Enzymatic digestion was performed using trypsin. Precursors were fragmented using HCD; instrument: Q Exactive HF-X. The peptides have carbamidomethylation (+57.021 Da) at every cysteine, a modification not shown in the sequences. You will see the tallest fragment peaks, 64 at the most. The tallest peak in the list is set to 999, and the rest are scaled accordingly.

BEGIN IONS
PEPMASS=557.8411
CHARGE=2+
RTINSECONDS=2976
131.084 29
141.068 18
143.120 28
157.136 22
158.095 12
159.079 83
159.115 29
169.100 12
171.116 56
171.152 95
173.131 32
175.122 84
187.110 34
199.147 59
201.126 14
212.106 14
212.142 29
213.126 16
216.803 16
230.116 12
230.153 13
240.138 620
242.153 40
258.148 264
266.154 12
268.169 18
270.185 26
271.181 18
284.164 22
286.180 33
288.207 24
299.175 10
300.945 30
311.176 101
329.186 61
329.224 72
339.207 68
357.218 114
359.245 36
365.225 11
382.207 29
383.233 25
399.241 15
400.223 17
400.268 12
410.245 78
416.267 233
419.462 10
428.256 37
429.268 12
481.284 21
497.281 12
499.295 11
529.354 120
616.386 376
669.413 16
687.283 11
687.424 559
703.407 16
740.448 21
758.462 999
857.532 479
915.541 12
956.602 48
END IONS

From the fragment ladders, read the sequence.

The 2+ precursor at m/z 557.8411 corresponds to a neutral mass of 1113.668 Da.

y-ion series, C-terminus onward, starting at 19.018 (water plus a proton):
y1 175.122: +156.104 = R
y2 288.207: +113.085 = L/I
y3 359.245: +71.038 = A
y4 416.267: +57.022 = G
y5 529.354: +113.087 = L/I
y6 616.386: +87.032 = S
y7 687.424: +71.038 = A
y8 758.462: +71.038 = A
y9 857.532: +99.070 = V
y10 956.602: +99.070 = V
MH+ minus the last y ion: 158.07 = possibly A + S, or G + T (order not shown)

For the b series, read from the N-terminus and start from a proton (1.007):
b2 159.079: +158.072 = possibly A + S, or G + T (order not shown)
b3 258.148: +99.069 = V
b4 357.218: +99.070 = V
b5 428.256: +71.038 = A
b6 499.295: +71.039 = A

What the steps support is <gap 158.072>VVAASLGALR; they leave the rest open. Any L could be I.

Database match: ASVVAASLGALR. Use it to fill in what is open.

AS accounts for the 158.072 gap (calc. 158.069).
Whole peptide: calculated 1113.651 Da, measured 1113.668.

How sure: secure, 99%
Fragment ions: 758.462 -> y8 | 240.138 -> b3-H2O | 687.424 -> y7 | 857.532 -> y9 | 616.386 -> y6 | 258.148 -> b3 | 416.267 -> y4 | 529.354 -> y5 | 357.218 -> b4 | 171.152 -> int. VV-CO | 175.122 -> y1 | 159.079 -> b2 | 410.245 -> b5-H2O | 329.224 -> a4 | 339.207 -> b4-H2O | 329.186 -> int. VAAS | 199.147 -> int. VV | 171.116 -> int. VA | 956.602 -> y10 | 242.153 -> int. VAA | 428.256 -> b5 | 359.245 -> y3 | 187.110 -> int. SV | 286.180 -> int. SVV | 173.131 -> int. SL-CO | 159.115 -> int. SV-CO | 131.084 -> a2 | 143.120 -> int. VA-CO | 270.185 -> int. VVA | 288.207 -> y2 | 740.448 -> y8-H2O | 481.284 -> b6-H2O | 141.068 -> b2-H2O | 271.181 -> y2-NH3 | 268.169 -> int. SVV-H2O | 669.413 -> y7-H2O | 399.241 -> y4-NH3 | 212.106 -> int. AAS-H2O | 201.126 -> int. SL | 230.153 -> a3 | 158.095 -> y1-NH3 | 230.116 -> int. AAS | 169.100 -> int. SV-H2O | 429.268 -> y9^2+ | 499.295 -> b6